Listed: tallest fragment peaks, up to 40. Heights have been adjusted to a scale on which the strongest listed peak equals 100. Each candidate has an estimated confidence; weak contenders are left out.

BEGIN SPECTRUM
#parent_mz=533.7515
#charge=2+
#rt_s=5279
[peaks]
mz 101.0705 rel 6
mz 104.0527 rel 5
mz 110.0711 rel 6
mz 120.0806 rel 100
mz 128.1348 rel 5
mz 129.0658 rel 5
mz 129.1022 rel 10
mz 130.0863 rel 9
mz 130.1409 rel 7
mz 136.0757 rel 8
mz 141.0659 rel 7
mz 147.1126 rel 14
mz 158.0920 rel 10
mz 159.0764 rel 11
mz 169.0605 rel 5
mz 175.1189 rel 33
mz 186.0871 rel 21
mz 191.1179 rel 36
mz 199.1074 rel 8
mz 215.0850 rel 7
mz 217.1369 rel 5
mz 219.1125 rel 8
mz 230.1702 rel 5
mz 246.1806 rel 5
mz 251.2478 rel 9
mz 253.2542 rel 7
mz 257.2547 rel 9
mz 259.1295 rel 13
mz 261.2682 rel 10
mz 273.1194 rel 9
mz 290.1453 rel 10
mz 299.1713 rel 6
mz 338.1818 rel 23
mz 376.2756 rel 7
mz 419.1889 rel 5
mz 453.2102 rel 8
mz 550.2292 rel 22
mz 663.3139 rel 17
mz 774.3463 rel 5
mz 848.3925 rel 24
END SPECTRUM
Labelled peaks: 175.12 y1 +R, 290.15 y2 +D, 419.19 y3 +E, 550.23 y4 +M, 663.31 y5 +L, 848.39 y7 +GQ, 219.11 b2 +AF, 158.09 y1-NH3, 273.12 y2-NH3, 774.35 y6-NH3, 191.12 a2, 186.09 int GQ, 299.17 int GQL, 101.07 immonium Q, 104.05 immonium M, 120.08 immonium F
Match: AFGQLMEDR
Confidence: 99%
Share of listed intensity explained: 61%
Bond coverage: 6 of 8
From protein: Allograft inflammatory factor-1 (A0A0C5PIV4)
Residues: 17-25
Species: Mytilus galloprovincialis

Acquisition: This one is from Mytilus galloprovincialis. Recorded for this sample: run type: fraction series; material: hemocytes; tmt mix: 5 control and 5 Vibrio splendidus infected pools; fraction: high pH fraction 1. The sample was digested using trypsin. Instrument = LTQ Orbitrap Elite.